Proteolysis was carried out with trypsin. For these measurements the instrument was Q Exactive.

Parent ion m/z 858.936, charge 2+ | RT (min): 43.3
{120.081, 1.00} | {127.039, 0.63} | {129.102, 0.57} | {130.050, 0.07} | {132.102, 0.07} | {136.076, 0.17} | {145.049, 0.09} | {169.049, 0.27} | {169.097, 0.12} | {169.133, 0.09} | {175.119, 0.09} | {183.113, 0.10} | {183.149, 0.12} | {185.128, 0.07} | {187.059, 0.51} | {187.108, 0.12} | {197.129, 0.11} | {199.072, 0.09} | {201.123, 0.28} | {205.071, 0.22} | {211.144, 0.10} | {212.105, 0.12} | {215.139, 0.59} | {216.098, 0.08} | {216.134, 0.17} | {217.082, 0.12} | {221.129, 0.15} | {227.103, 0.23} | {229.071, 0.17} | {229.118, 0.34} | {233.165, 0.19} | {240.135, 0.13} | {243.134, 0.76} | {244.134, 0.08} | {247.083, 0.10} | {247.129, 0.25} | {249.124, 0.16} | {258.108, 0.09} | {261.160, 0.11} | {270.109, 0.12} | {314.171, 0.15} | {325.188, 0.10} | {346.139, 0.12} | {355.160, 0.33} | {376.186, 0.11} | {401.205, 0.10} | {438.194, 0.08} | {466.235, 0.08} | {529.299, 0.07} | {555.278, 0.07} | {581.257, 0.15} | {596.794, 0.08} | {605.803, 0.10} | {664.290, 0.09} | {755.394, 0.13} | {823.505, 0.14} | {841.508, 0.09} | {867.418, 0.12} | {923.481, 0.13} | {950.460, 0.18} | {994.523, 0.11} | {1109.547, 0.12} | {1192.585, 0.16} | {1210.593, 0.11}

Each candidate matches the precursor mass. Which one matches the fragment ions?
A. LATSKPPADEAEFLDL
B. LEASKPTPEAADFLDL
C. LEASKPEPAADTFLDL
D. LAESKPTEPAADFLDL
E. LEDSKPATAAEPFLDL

C, LEASKPEPAADTFLDL. Matching b and y ions: 5 for A, 8 for B, 13 for C, 8 for D and 5 for E.

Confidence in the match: very high, 99%
Peak labels: {"132.102": "y1", "247.129": "y2", "243.134": "b2", "314.171": "b3", "401.205": "b4", "529.299": "b5", "755.394": "b7", "923.481": "b9", "994.523": "b10", "1109.547": "b11", "555.278": "b11 2+", "1210.593": "b12", "605.803": "b12 2+", "229.118": "y2-H2O", "1192.585": "b12-H2O", "596.794": "b12-H2O 2+", "215.139": "a2", "240.135": "internal PAA", "258.108": "internal AAD", "355.160": "internal PAAD", "376.186": "internal FLD", "581.257": "internal PEPAAD", "120.081": "imm F"}